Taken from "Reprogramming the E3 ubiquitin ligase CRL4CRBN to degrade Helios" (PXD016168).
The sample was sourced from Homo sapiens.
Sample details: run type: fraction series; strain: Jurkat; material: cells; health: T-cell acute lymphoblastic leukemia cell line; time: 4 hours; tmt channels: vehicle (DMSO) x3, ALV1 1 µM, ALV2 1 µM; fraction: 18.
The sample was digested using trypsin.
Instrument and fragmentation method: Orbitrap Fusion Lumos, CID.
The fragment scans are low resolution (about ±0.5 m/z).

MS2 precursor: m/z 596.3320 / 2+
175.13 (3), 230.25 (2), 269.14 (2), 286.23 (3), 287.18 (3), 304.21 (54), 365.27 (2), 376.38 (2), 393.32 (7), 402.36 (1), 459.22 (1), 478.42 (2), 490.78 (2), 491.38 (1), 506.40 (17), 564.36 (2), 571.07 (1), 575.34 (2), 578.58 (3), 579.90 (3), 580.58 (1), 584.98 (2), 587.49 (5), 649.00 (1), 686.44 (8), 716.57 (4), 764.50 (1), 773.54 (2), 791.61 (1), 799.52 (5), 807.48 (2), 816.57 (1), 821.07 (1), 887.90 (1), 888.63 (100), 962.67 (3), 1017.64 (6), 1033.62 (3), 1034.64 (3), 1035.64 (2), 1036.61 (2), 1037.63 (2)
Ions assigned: [(175.13, "y1"), (287.18, "y2-NH3"), (304.21, "y2"), (393.32, "b1"), (478.42, "a2"), (506.40, "b2"), (575.34, "a3"), (587.49, "prec-H2O(2+)"), (686.44, "y6"), (716.57, "b4"), (773.54, "b5"), (799.52, "y7"), (888.63, "b6"), (1017.64, "b7")]
Ranking: {"(+229.16)-YLPLGDER": "high"}
Chemical formula: C51[13C]4H87N12[15N]O16
Precursor mass error: -0.3 ppm
Matched intensity: 81%
Bonds covered: 6 of 7
Protein match: Protein ECT2 (ECT2, Q9H8V3)
Position in protein: 300-307
Residues the ladder does not order: P3-L4